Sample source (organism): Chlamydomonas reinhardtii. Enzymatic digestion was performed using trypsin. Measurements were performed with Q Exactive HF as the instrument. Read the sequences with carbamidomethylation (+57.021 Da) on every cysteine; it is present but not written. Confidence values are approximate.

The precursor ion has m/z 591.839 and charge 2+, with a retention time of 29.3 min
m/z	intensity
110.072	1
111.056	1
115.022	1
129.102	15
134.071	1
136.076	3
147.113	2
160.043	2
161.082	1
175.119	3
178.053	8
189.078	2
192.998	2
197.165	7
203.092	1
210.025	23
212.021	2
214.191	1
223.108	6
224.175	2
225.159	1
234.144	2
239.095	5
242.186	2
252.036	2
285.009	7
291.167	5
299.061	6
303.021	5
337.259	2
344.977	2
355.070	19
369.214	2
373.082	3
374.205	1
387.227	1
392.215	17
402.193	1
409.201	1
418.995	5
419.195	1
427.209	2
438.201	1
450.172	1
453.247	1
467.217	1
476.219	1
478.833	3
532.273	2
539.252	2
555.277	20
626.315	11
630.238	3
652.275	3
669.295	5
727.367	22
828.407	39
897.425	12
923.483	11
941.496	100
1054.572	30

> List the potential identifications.
KILTTAYTGSK [high, 99%]

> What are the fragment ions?
y(1) (147.113), y(2) (234.144), y(3) (291.167), y(4) (392.215), y(5) (555.277), y(6) (626.315), y(7) (727.367), y(8) (828.407), y(9) (941.496), y(10) (1054.572), b(2) (242.186), y(1)-H2O (129.102), y(4)-H2O (374.205), y(9)-H2O (923.483), b(2)-H2O (224.175), b(2)-NH3 (225.159), b(3)-H2O (337.259), b(7)-H2O++ (387.227), a(2) (214.191), imm. Y (136.076)

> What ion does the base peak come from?
The signal at m/z 941.496 is annotated y(9): the last 9 residues (LTTAYTGSK), charge 1+.

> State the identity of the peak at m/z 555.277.
The m/z 555.277 peak is y(5), meaning the last 5 residues (YTGSK), charge 1+.

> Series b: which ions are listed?
b2.